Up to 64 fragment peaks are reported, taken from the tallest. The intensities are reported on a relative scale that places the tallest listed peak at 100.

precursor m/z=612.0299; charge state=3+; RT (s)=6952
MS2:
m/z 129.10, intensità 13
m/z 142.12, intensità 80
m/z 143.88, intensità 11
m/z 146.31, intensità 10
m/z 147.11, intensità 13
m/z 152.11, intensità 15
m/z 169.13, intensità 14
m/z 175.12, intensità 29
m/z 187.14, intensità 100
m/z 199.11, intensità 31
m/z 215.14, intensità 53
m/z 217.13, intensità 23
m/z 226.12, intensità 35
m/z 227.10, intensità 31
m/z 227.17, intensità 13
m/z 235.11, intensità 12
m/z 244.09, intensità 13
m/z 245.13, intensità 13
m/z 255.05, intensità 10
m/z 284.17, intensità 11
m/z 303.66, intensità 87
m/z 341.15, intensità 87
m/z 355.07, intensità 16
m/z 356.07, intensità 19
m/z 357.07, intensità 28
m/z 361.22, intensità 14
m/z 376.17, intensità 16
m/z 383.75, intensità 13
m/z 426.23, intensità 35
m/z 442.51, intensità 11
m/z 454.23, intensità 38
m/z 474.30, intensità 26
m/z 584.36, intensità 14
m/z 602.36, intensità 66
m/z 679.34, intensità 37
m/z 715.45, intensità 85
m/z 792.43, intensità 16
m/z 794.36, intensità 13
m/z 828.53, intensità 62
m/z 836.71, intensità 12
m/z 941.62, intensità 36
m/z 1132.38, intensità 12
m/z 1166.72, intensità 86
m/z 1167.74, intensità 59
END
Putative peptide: ITPENLPQILLQLK(+58.01)R (75%)
Observed mass: 1833.068 Da
Ion assignments: 187.14 is a2, 341.15 is internal-PEN, 1166.72 is y9, 715.45 is y5, 602.36 is y4, 828.53 is y6, 215.14 is b2, 454.23 is internal-PENL, 679.34 is internal-PENLPQ, 941.62 is y7, 175.12 is y1, 474.30 is y3, 361.22 is y2

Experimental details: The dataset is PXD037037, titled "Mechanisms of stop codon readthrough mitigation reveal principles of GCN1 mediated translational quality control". Species in the dataset: Caenorhabditis elegans and Homo sapiens. The sample was digested using trypsin. Spectra were recorded on Q Exactive HF using HCD fragmentation.